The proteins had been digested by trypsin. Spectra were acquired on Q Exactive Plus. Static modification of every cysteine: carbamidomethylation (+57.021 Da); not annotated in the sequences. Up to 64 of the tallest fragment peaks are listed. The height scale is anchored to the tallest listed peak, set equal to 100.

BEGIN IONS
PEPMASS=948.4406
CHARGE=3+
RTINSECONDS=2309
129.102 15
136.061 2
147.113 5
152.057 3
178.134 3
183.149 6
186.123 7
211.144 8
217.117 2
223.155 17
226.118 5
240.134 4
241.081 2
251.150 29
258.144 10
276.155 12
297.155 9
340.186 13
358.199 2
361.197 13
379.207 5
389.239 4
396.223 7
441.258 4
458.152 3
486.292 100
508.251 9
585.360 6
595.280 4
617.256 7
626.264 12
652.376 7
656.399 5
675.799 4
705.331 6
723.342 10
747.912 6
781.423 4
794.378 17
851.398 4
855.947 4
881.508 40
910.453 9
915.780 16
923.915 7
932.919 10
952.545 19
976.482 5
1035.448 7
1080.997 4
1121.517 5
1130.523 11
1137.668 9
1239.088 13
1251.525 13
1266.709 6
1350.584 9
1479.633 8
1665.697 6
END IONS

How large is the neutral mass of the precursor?
Multiplying (m/z − 1.00728) by 3 gives a neutral mass of 2842.300 Da.

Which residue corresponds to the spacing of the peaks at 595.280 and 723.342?
The observed gap, 128.062, agrees with the residue mass of glutamine (Q), 128.059.

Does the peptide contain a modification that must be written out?
Yes, it carries phosphorylation on S9.

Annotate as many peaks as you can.
147.11 (y1 +K), 276.16 (y2 +E), 389.24 (y3 +L), 486.29 (y4 +P), 585.36 (y5 +V), 656.40 (y6 +A), 881.51 (y8 +PQ), 441.26 (y8++), 952.55 (y9 +A), 1137.67 (y11 +GK), 1266.71 (y12 +E), 747.91 (y14++ +VE), 855.95 (y16++ +TD), 251.15 (b2 +HL), 379.21 (b3 +Q), 508.25 (b4 +E), 595.28 (b5 +S), 723.34 (b6 +Q), 794.38 (b7 +A), 851.40 (b8 +G), 129.10 (y1-H2O), 258.14 (y2-H2O), 976.48 (y19-H3PO4++), 361.20 (b3-H2O), 705.33 (b6-H2O), 1035.45 (b10-H3PO4), 1251.53 (b12-H3PO4), 626.26 (b12-H3PO4++), 1350.58 (b13-H3PO4), 675.80 (b13-H3PO4++), 1479.63 (b14-H3PO4), 1665.70 (b16-H3PO4), 932.92 (b18-H3PO4++), 1081.00 (b21-H3PO4++), 1130.52 (b22-H3PO4++), 223.16 (a2), 915.78 (precursor-H3PO4+++), 183.15 (PL-CO internal), 186.12 (GK internal), 211.14 (PL internal), 226.12 (PQ internal), 297.16 (APQ internal), 340.19 (PLE internal), 396.22 (PQAV internal)

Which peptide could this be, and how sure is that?
HLQESQAGS[+79.9663]DTDVEEGKAPQAVPLEK
Chance of being right: 0.95

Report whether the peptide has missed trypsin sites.
Cleavage was missed after K17, for a total of 1.

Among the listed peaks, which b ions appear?
b2, b3, b4, b5, b6, b7 and b8.

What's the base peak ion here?
Ion y4 is the peak at m/z 486.292: the last 4 residues (PLEK), charge 1+.